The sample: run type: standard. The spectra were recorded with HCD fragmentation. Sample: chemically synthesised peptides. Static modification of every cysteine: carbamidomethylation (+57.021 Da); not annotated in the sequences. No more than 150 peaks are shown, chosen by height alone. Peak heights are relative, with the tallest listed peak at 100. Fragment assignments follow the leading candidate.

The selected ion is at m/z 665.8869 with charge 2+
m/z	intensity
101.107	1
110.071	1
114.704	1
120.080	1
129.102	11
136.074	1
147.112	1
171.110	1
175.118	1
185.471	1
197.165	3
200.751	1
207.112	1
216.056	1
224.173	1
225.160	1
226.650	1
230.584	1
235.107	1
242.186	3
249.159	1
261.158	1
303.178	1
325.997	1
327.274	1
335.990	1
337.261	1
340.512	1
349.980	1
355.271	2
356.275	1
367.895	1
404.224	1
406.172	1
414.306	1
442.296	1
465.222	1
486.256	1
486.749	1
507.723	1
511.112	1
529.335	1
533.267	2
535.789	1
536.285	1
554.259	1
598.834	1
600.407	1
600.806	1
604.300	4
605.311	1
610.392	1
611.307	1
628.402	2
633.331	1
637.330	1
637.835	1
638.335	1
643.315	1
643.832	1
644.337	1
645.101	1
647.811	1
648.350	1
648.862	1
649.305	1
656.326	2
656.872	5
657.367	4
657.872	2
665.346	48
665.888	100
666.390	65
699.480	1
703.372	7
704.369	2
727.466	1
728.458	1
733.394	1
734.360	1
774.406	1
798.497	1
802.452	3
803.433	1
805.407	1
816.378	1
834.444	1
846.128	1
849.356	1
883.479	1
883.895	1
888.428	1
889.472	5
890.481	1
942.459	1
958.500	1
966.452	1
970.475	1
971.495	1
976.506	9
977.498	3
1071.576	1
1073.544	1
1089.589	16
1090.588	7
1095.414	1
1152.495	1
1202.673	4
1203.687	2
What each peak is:
* 101.107 = a1
* 175.118 = y1
* 224.173 = b2-H2O
* 225.160 = b2-NH3
* 242.186 = b2
* 303.178 = y2
* 327.274 = a3
* 337.261 = b3-H2O
* 355.271 = b3
* 356.275 = b3 13C
* 404.224 = y3
* 414.306 = a4
* 442.296 = b4
* 529.335 = b5
* 533.267 = y4
* 600.407 = a6
* 604.300 = y5
* 610.392 = b6-H2O
* 628.402 = b6
* 665.888 = parent++
* 666.390 = parent++ 13C
* 699.480 = a7
* 703.372 = y6
* 704.369 = y6 13C
* 727.466 = b7
* 798.497 = b8
* 889.472 = y8
* 890.481 = y8 13C
* 958.500 = y9-H2O
* 976.506 = y9
* 1071.576 = y10-H2O
* 1089.589 = y10
* 1090.588 = y10 13C
* 1202.673 = y11
Sequence: KILSSVVAETQR
Conf.: 0.99
Calculated monoisotopic mass: 1329.7616 Da; Error: -1.8 ppm; Share of listed intensity explained: 66%; Bond coverage: 11 of 11; Residues whose order the peaks leave open: none